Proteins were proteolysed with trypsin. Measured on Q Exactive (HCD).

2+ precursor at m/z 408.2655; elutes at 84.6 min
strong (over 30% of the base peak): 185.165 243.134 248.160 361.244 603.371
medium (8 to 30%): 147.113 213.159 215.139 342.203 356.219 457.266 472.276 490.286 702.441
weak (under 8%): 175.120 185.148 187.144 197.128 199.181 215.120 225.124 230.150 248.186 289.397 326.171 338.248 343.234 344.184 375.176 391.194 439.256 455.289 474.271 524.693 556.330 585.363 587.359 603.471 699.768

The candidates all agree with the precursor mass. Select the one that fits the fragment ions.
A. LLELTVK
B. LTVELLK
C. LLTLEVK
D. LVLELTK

The answer is D, LVLELTK. b and y ions matched: 3 for A, 4 for B, 2 for C and 8 for D.

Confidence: confident, 99%
Peak annotations: 147.11 [y1+] | 185.17 [a2+] | 187.14 [LT-CO internal] | 197.13 [LT-H2O internal] | 213.16 [b2+] | 215.14 [LT internal] | 225.12 [LE-H2O internal] | 230.15 [y2-H2O+] | 243.13 [LE internal] | 248.16 [y2+] | 342.20 [VLE internal] | 343.23 [y3-H2O+] | 356.22 [LEL internal] | 361.24 [y3+] | 455.29 [b4+] | 457.27 [LELT internal] | 472.28 [y4-H2O+] | 490.29 [y4+] | 585.36 [y5-H2O+] | 603.37 [y5+] | 702.44 [y6+]